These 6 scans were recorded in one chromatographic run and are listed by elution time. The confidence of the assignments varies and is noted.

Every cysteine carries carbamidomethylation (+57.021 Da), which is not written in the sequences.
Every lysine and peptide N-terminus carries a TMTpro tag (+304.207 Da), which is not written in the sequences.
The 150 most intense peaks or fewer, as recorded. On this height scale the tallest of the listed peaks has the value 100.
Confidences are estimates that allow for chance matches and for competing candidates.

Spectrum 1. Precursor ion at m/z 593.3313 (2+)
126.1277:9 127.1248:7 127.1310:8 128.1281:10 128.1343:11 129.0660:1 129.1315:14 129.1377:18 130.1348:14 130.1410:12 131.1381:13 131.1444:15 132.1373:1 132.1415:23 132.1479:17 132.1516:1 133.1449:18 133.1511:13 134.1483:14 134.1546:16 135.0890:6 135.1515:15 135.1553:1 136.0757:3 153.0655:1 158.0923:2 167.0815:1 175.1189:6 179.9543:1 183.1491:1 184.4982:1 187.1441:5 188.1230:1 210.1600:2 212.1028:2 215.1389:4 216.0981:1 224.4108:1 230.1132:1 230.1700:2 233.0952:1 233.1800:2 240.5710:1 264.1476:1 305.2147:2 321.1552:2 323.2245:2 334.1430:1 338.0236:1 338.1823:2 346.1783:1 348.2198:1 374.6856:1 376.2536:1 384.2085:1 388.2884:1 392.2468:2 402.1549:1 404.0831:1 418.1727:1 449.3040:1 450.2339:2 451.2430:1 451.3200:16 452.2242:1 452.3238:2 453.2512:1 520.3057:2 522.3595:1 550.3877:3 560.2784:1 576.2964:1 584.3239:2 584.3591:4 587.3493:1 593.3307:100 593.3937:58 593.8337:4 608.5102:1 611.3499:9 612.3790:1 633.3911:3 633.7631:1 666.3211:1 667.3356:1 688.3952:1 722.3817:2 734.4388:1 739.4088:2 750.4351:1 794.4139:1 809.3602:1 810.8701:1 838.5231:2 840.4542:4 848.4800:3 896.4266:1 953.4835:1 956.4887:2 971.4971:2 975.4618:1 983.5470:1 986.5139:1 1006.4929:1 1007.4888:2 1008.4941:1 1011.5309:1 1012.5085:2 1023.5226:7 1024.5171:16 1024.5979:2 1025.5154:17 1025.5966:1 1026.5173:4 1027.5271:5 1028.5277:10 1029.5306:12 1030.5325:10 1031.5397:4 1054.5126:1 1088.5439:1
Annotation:
175.1189: y(1) +R
338.1823: y(2) +Y
452.2242: y(3) +N
794.4139: y(6) +QIT
392.2468: b(1) +S
520.3057: b(2) +Q
633.3911: b(3) +I
734.4388: b(4) +T
848.4800: b(5) +N
158.0923: y(1)-NH3
321.1552: y(2)-NH3
584.3239: parent-H2O^2
593.3307: parent^2
136.0757: imm(Y)
305.2147: intact tag
126.1277: tag reporter
127.1248: tag reporter
127.1310: tag reporter
128.1281: tag reporter
128.1343: tag reporter
129.1315: tag reporter
129.1377: tag reporter
130.1348: tag reporter
130.1410: tag reporter
131.1381: tag reporter
131.1444: tag reporter
132.1373: tag reporter
132.1415: tag reporter
132.1479: tag reporter
132.1516: tag reporter
133.1449: tag reporter
133.1511: tag reporter
134.1483: tag reporter
134.1546: tag reporter
135.1515: tag reporter
135.1553: tag reporter
593.8337: parent^2 M+1
Assignment: SQITNYR [70%]

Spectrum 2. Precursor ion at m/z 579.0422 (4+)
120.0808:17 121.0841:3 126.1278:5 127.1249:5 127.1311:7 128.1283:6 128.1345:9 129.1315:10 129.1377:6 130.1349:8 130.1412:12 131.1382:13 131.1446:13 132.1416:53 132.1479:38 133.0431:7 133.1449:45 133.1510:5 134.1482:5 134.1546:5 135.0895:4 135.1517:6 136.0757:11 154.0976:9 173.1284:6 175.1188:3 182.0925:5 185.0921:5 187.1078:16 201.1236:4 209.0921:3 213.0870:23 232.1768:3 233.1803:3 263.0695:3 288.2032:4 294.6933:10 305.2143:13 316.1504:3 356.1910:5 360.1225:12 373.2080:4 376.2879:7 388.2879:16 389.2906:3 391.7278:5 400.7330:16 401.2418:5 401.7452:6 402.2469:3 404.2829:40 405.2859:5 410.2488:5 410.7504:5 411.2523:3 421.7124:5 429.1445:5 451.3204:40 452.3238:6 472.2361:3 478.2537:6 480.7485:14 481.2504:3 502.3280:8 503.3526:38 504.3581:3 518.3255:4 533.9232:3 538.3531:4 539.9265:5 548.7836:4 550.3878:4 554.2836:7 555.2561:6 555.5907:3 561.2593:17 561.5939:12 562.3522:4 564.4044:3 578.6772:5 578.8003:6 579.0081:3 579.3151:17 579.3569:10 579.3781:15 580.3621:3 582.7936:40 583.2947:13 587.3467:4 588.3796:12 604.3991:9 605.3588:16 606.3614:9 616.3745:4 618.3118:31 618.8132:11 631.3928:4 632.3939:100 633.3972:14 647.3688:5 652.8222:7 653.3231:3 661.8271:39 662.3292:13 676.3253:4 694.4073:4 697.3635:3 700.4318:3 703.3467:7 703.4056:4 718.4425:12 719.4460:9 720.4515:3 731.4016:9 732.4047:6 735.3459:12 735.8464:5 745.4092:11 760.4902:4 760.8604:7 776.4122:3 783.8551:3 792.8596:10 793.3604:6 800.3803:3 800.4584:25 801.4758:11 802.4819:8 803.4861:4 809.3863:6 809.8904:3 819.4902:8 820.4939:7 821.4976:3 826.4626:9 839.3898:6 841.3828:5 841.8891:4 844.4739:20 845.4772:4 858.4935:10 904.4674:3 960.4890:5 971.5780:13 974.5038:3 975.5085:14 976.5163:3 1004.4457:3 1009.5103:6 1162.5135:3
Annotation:
451.3204: y(1) +K
588.3796: y(2) +H
294.6933: y(2)^2
703.4056: y(3) +D
800.4584: y(4) +P
400.7330: y(4)^2
960.4890: y(5) +C
480.7485: y(5)^2
554.2836: y(6)^2 +F
582.7936: y(7)^2 +G
618.3118: y(8)^2 +A
661.8271: y(9)^2 +S
735.3459: y(10)^2 +M[+15.9949]
792.8596: y(11)^2 +D
841.3828: y(12)^2 +P
561.2593: y(12)^3
404.2829: b(1) +V
503.3526: b(2) +V
632.3939: b(3) +E
844.4739: b(5) +PD
391.7278: y(4)-H2O^2
472.2361: y(5)-NH3^2
652.8222: y(9)-H2O^2
703.3467: y(10)-CH4SO^2
760.8604: y(11)-CH4SO^2
783.8551: y(11)-H2O^2
809.3863: y(12)-CH4SO^2
826.4626: b(5)-H2O
376.2879: a(1)
604.3991: a(3)
185.0921: int PD-CO
213.0870: int PD
263.0695: int DM[+15.9949]
360.1225: int PDM[+15.9949]
120.0808: imm(F)
133.0431: imm(C(cam))
305.2143: intact tag
126.1278: tag reporter
127.1249: tag reporter
127.1311: tag reporter
128.1283: tag reporter
128.1345: tag reporter
129.1315: tag reporter
129.1377: tag reporter
130.1349: tag reporter
130.1412: tag reporter
131.1382: tag reporter
131.1446: tag reporter
132.1416: tag reporter
132.1479: tag reporter
133.1449: tag reporter
133.1510: tag reporter
134.1482: tag reporter
134.1546: tag reporter
135.1517: tag reporter
121.0841: imm(F) M+1
405.2859: b(1) M+1
452.3238: y(1) M+1
481.2504: y(5)^2 M+1
504.3581: b(2) M+1
561.5939: y(12)^3 M+1
583.2947: y(7)^2 M+1
618.8132: y(8)^2 M+1
633.3972: b(3) M+1
653.3231: y(9)-H2O^2 M+1
662.3292: y(9)^2 M+1
735.8464: y(10)^2 M+1
793.3604: y(11)^2 M+1
809.8904: y(12)-CH4SO^2 M+1
841.8891: y(12)^2 M+1
845.4772: b(5) M+1
Assignment: VVEPDM[+15.9949]SAGFCPDHK [99%]
Formula: C88[13C]14H159N21[15N]4O31S2; Calculated mass: 2312.1426 Da; Order taken from the database: none

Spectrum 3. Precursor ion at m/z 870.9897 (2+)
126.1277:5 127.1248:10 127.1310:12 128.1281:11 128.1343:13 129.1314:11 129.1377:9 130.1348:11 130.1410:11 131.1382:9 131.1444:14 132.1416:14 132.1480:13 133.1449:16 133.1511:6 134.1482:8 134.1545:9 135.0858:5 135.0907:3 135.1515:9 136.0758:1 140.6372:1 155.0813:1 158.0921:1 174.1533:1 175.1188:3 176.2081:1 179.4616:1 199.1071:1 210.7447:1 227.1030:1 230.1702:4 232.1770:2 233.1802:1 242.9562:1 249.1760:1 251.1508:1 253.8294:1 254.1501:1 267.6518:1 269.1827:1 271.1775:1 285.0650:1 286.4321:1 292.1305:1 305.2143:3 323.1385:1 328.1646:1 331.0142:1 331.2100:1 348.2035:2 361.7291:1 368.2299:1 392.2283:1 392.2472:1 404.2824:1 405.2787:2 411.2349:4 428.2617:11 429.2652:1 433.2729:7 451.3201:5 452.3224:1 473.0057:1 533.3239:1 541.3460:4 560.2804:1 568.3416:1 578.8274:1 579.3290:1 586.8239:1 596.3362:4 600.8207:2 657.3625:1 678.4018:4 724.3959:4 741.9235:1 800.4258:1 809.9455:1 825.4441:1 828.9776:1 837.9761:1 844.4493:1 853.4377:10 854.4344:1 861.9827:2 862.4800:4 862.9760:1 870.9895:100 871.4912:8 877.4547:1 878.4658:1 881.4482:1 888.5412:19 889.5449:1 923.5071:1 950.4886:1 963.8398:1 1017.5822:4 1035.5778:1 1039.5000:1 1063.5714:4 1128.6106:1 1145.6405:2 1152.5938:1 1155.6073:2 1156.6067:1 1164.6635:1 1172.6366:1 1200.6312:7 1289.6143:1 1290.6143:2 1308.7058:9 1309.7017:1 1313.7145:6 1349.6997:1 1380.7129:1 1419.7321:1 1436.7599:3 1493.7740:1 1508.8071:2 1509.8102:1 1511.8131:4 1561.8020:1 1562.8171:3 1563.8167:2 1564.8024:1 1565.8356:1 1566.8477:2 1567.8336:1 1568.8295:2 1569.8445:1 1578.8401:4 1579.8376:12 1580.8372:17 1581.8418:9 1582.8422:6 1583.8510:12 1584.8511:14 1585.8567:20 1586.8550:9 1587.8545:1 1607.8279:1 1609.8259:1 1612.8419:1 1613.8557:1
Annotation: nothing assigned
Assignment: no reliable match

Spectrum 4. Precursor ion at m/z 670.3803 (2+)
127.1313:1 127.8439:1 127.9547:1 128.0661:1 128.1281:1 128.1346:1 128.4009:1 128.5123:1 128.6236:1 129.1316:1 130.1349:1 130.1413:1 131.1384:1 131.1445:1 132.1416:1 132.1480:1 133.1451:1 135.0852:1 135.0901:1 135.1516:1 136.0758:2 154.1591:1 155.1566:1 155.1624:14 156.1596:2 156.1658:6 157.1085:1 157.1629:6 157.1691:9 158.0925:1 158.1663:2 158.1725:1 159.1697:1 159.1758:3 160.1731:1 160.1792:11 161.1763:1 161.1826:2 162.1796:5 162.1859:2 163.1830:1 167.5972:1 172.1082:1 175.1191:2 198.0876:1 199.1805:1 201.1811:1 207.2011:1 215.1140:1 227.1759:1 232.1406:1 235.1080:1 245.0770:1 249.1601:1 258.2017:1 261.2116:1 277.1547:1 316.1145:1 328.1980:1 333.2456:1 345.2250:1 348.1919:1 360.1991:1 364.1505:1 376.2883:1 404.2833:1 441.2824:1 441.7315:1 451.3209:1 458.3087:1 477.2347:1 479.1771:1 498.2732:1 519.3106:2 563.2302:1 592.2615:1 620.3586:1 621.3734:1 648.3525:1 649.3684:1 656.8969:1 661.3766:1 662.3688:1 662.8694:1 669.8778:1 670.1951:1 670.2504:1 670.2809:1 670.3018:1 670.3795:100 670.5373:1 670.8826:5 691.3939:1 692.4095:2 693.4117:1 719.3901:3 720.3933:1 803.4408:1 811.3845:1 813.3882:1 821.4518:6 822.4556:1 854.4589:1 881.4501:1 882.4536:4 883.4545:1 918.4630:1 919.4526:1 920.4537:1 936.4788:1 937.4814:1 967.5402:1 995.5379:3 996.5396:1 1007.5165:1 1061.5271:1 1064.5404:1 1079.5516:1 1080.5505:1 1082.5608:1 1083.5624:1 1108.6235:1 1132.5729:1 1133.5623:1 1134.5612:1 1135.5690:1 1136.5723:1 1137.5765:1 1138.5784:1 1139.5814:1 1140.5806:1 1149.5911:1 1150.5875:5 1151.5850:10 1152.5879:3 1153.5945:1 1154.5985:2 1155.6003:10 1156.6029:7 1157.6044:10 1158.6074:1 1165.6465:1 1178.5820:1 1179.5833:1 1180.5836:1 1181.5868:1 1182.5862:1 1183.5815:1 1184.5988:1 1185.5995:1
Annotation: nothing assigned
Assignment: no peptide assigned

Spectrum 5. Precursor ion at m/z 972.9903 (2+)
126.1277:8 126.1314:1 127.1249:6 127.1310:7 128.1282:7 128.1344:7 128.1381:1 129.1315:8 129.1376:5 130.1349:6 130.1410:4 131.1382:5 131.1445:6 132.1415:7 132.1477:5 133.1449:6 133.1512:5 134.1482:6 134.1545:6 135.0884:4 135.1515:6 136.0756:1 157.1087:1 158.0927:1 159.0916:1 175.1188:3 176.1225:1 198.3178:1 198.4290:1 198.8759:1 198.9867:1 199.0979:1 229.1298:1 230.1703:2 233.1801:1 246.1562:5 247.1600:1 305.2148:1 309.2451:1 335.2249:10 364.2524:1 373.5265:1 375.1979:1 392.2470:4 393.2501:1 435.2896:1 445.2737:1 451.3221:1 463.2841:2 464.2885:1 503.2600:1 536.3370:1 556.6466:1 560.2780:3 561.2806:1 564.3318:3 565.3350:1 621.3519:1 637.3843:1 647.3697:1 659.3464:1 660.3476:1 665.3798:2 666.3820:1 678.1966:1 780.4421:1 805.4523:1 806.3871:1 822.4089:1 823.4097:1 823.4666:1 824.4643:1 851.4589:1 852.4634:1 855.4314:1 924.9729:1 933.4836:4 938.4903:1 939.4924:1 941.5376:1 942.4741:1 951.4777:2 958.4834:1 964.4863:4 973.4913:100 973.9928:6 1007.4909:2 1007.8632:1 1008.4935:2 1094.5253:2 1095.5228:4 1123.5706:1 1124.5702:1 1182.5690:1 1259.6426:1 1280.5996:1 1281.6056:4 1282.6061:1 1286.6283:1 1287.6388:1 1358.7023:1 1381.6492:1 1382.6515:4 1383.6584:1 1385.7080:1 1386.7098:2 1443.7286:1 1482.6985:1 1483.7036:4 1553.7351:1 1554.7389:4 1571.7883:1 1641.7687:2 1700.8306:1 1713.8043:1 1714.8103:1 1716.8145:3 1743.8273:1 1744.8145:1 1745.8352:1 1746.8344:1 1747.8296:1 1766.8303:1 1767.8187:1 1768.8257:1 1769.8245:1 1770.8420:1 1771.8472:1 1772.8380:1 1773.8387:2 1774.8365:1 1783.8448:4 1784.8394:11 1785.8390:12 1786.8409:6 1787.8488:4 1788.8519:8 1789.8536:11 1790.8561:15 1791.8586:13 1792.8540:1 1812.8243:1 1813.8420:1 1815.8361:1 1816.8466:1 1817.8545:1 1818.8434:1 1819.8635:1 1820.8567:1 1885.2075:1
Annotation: nothing assigned
Assignment: none found

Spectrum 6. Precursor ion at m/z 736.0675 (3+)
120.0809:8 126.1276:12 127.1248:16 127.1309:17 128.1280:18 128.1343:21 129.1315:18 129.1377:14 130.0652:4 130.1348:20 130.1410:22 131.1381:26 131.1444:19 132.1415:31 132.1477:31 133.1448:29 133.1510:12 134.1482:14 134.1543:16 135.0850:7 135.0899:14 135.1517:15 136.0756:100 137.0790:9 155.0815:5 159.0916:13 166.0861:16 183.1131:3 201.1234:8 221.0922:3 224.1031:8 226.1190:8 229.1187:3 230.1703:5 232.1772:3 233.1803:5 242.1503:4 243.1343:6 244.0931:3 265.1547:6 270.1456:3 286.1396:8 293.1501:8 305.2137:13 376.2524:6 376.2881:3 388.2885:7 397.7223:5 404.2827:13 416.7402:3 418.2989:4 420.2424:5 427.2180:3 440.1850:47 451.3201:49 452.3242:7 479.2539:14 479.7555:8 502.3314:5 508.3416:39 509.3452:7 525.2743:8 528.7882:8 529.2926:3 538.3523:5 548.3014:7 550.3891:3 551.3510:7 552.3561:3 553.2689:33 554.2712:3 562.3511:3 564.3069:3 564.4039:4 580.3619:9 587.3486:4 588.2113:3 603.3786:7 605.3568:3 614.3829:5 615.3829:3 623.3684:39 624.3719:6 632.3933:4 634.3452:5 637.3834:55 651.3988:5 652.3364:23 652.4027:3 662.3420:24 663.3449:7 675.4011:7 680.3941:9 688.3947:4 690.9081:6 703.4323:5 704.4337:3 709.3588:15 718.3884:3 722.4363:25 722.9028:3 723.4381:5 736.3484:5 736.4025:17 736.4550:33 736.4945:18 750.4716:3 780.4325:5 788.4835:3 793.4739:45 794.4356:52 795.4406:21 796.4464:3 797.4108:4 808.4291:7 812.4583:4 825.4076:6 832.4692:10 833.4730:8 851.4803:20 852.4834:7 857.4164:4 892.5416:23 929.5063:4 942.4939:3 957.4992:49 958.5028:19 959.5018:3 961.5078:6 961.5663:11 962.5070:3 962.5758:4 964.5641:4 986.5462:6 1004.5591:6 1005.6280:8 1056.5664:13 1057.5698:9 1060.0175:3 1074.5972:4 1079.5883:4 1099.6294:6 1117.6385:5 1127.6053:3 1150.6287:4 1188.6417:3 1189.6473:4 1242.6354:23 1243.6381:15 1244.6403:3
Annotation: nothing assigned
Assignment: none found

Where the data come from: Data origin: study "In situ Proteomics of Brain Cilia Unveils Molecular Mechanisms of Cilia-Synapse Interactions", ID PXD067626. Species of origin: Mus musculus. Proximity biotinylation with an Arl13b-TurboID knock-in mouse was used to map the proteome of primary cilia in brain and compare it with kidney cilia. Streptavidin-enriched biotinylated proteins from TurboID and control tissues were quantified by multiplexed TMTpro proteomics after high-pH fractionation. Recorded for this sample: extract: streptavidin-enriched biotinylated proteins; fraction: fraction 5. Cleavage enzyme: trypsin. Peptides were fragmented with HCD.